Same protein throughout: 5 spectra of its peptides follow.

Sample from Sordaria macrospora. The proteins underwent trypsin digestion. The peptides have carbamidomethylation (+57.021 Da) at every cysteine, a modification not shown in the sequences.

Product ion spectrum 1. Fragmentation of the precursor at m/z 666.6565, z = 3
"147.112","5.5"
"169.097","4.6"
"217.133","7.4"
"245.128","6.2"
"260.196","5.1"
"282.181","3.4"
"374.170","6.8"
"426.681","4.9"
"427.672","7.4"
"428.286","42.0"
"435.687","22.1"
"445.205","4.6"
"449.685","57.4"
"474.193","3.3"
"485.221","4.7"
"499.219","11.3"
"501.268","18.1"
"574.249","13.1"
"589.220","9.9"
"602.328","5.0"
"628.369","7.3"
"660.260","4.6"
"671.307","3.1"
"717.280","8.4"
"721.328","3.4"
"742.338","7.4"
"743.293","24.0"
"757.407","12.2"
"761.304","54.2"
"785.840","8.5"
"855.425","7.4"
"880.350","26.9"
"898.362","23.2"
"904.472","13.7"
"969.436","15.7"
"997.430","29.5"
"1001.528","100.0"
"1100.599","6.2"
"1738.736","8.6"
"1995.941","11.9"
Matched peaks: {"147.112": "y1+ +K", "260.196": "y2+ +I", "428.286": "y4+ +PA", "628.369": "y6+ +AE", "757.407": "y7+ +E", "904.472": "y8+ +F", "1001.528": "y9+ +P", "501.268": "y9++", "1100.599": "y10+ +V", "474.193": "b4+", "589.220": "b5+ +D", "660.260": "b6+ +A", "761.304": "b7+ +T", "898.362": "b8+ +H", "449.685": "b8++", "997.430": "b9+ +V", "499.219": "b9++", "785.840": "b14++", "743.293": "b7-H2O+", "880.350": "b8-H2O+", "969.436": "a9+", "169.097": "int(PA)", "217.133": "int(PF-CO)", "245.128": "int(PF)", "282.181": "int(PAI)", "374.170": "int(PFE)", "445.205": "int(PFEA)", "574.249": "int(PFEAE)"}
Suggested sequence: DRSDDATHVPFEAEPAIK
Certainty: very strong

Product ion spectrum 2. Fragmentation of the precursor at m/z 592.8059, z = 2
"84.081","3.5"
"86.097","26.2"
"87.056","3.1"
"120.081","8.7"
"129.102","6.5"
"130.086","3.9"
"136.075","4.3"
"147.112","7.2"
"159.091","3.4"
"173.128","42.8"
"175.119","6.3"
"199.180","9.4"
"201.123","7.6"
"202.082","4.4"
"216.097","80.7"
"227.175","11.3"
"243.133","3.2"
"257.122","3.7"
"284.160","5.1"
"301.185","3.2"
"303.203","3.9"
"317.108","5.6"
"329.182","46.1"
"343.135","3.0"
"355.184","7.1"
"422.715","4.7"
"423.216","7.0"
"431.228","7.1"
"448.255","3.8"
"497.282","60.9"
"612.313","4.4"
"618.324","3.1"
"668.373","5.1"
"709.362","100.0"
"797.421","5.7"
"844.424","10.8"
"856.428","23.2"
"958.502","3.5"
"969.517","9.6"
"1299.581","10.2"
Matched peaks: {"175.119": "y1+ +R", "497.282": "y5+", "612.313": "y6+ +D", "709.362": "y7+ +P", "355.184": "y7++", "856.428": "y8+ +F", "969.517": "y9+ +L", "216.097": "b2+ +TN", "329.182": "b3+ +L", "301.185": "a3+", "86.097": "imm L/I", "87.056": "imm N", "120.081": "imm F"}
Suggested sequence: TNLFPDGPPAR
Certainty: very strong

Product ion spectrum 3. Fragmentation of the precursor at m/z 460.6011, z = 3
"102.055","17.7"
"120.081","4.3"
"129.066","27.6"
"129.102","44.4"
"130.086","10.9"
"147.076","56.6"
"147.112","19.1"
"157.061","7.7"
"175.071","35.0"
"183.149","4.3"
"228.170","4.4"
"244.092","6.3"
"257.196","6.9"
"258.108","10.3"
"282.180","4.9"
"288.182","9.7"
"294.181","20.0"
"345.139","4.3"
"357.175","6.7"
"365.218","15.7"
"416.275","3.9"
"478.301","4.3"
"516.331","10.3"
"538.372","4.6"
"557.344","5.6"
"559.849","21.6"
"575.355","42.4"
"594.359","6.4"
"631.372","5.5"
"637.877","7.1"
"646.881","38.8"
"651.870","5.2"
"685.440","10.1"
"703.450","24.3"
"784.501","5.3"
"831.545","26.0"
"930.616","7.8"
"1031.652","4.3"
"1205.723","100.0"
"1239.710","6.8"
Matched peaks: {"147.112": "y1+ +K", "294.181": "y2+ +F", "365.218": "y3+ +A", "478.301": "y4+ +I", "575.355": "y5+ +P", "288.182": "y5++", "703.450": "y6+ +K", "831.545": "y7+ +K", "416.275": "y7++", "930.616": "y8+ +V", "1031.652": "y9+ +T", "516.331": "y9++", "559.849": "y10++ +S", "1205.723": "y11+ +S", "646.881": "y12++ +S", "175.071": "b2+ +SS", "129.102": "y1-H2O+", "130.086": "y1-NH3+", "594.359": "y11-H2O++", "637.877": "y12-H2O++", "157.061": "b2-H2O+", "244.092": "b3-H2O+", "147.076": "a2+", "228.170": "int(VK)", "257.196": "int(KK)", "282.180": "int(PIA)", "120.081": "imm F"}
Suggested sequence: SSSSTVKKPIAFK
Certainty: very strong

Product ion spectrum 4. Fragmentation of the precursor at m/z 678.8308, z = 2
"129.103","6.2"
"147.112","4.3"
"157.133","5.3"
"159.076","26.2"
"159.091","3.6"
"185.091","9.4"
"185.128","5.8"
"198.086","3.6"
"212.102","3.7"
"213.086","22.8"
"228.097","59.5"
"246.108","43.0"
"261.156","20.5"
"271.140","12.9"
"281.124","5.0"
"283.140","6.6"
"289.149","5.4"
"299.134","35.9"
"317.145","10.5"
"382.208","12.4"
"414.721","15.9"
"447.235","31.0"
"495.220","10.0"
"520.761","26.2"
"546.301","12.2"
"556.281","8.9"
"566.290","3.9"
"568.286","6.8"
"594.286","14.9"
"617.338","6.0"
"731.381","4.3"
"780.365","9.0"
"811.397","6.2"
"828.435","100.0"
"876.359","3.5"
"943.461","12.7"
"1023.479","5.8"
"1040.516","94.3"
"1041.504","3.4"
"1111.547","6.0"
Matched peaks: {"147.112": "y1+ +K", "261.156": "y2+ +N", "447.235": "y3+ +W", "546.301": "y4+ +V", "617.338": "y5+ +A", "731.381": "y6+ +N", "828.435": "y7+ +P", "414.721": "y7++", "943.461": "y8+ +D", "1040.516": "y9+ +P", "520.761": "y9++", "1111.547": "y10+ +A", "556.281": "y10++", "159.076": "b2+ +TG", "246.108": "b3+ +S", "317.145": "b4+ +A", "129.103": "y1-H2O+", "1023.479": "y9-NH3+", "228.097": "b3-H2O+", "299.134": "b4-H2O+", "289.149": "a4+", "185.091": "int(PD-CO)", "212.102": "int(PN)", "213.086": "int(PD)", "283.140": "int(PNA)", "382.208": "int(PNAV)", "495.220": "int(PDPNA)", "568.286": "int(PNAVW)", "594.286": "int(PDPNAV)", "159.091": "imm W"}
Suggested sequence: TGSAPDPNAVWNK
Certainty: very strong

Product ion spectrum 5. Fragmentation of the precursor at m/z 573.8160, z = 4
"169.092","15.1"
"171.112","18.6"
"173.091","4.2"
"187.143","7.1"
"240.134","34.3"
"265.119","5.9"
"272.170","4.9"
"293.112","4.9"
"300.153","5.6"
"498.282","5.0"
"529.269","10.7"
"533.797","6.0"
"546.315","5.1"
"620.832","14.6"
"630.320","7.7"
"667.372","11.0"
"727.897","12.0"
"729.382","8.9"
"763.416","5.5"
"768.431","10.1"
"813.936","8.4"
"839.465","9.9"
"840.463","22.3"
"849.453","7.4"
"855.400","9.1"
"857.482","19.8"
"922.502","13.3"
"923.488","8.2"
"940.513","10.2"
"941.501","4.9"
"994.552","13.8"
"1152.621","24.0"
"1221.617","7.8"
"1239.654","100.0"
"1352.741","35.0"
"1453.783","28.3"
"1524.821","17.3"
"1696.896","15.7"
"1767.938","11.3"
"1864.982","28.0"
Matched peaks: {"272.170": "y2+ +PR", "857.482": "y8+", "994.552": "y9+ +H", "1152.621": "y11+ +SA", "1239.654": "y12+ +S", "1352.741": "y13+ +L", "1453.783": "y14+ +T", "1524.821": "y15+ +A", "1696.896": "y17+ +AT", "1767.938": "y18+ +A", "171.112": "b2+ +VA", "300.153": "b3+ +E", "667.372": "b7+", "768.431": "b8+ +T", "839.465": "b9+ +A", "940.513": "b10+ +T", "1864.982": "b20+", "840.463": "y8-NH3+", "922.502": "b10-H2O+", "923.488": "b10-NH3+", "173.091": "int(AT)", "240.134": "int(PAA)"}
Suggested sequence: VAEKPAATATLSSAHGSLTARPR
Certainty: very strong

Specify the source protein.
Uncharacterized protein (SMACR_07182, A0A8S8ZNW8).

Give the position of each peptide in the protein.
DRSDDATHVPFEAEPAIK (9-26), SSSSTVKKPIAFK (92-104), VAEKPAATATLSSAHGSLTARPR (126-148), TGSAPDPNAVWNK (168-180), TNLFPDGPPAR (774-784).

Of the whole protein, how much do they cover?
Of 1248 residues, they cover 78 (6%).